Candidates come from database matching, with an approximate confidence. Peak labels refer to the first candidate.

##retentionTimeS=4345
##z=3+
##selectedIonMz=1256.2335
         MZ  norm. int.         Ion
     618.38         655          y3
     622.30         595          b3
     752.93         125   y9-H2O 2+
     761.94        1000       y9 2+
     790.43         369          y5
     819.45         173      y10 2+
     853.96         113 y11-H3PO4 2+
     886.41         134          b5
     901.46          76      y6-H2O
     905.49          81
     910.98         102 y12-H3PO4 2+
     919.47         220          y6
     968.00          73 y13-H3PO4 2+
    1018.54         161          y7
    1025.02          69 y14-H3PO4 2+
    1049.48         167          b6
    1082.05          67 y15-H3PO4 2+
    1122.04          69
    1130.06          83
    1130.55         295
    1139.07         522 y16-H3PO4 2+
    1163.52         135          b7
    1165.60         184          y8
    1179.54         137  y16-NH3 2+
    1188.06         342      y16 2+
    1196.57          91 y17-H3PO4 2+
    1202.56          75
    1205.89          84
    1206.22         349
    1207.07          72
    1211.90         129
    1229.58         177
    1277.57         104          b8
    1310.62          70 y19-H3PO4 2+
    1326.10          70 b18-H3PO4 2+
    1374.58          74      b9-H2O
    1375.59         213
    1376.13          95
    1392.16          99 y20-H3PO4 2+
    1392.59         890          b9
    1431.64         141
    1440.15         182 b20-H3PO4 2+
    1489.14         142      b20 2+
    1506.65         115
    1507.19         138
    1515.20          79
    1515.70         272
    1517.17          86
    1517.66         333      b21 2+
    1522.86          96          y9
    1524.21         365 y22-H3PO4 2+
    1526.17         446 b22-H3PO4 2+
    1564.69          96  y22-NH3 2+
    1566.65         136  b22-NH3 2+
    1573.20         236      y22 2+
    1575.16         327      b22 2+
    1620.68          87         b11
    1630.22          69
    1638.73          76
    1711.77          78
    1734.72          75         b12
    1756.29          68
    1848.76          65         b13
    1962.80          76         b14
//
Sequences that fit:
1) (tmt)-YNDTYYNNDNNNNNS(ph)DK(tmt)FVEGDNQK(tmt), 0.99
PTMs: a TMT 6/10/11-plex tag on the N-terminus, phosphorylation on S15, a TMT 6/10/11-plex tag on K17 and a TMT 6/10/11-plex tag on K25
Precursor mass error: -0.1 ppm
Backbone bonds with an ion: 18 of 24
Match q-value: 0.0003
Protein's organism: Plasmodium falciparum
Precursor neutral mass: 3765.679 Da
Order not fixed by the main ion series: Y1-D3, T4-Y5, N23-K25

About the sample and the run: organism=Plasmodium falciparum 3D7. Recorded for this sample: strain: 3D7 DiCre PP7-HA:loxP; material: schizonts (saponin-lysed parasite pellet); medium: RPMI 1640 with Albumax II in human erythrocytes; extract: SMOAC phosphopeptide enrichment, basic reversed-phase fractionation; tmt channels: vehicle (DMSO) vs rapamycin-induced PP7 disruption, 5 each; fraction: fraction 4. The protease here was trypsin. Measured on Orbitrap Eclipse (CID).